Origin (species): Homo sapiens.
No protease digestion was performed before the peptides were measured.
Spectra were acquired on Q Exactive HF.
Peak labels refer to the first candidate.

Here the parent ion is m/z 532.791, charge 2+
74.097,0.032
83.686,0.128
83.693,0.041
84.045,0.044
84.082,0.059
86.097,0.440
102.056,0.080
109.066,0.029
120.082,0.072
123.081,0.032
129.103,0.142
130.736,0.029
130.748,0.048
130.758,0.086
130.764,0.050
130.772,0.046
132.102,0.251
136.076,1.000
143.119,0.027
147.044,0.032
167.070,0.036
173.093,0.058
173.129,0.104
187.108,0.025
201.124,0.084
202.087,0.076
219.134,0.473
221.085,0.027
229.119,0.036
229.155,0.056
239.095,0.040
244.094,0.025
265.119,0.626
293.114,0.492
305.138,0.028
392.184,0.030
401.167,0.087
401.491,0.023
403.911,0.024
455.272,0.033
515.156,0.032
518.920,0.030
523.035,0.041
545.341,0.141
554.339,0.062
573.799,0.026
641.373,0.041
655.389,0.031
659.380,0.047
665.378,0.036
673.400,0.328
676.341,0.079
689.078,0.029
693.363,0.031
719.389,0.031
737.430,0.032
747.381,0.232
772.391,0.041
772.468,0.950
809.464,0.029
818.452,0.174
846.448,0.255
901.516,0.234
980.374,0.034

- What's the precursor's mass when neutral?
  Taking the proton mass 1.00728 off the m/z and then multiplying by 2 gives 1063.567 Da.

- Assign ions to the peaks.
  132.102 y1+ +L, 219.134 y2+ +S, 545.341 y5+ +RAV, 673.400 y6+ +Q, 772.468 y7+ +V, 901.516 y8+ +E, 293.114 b2+ +YE, 392.184 b3+ +V, 676.341 b5+ +QR, 747.381 b6+ +A, 846.448 b7+ +V, 201.124 y2-H2O+, 655.389 y6-H2O+, 265.119 a2+, 719.389 a6+, 818.452 a7+, 187.108 internal VS, 229.119 internal EV, 455.272 internal VQRA, 84.045 imm(E-H2O), 86.097 imm(L/I), 102.056 imm(E), 136.076 imm(Y)

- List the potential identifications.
  YEVQRAVSL [secure, 99%]

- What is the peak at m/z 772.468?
  That peak, m/z 772.468, is y7+: the last 7 residues (VQRAVSL), charge 1+.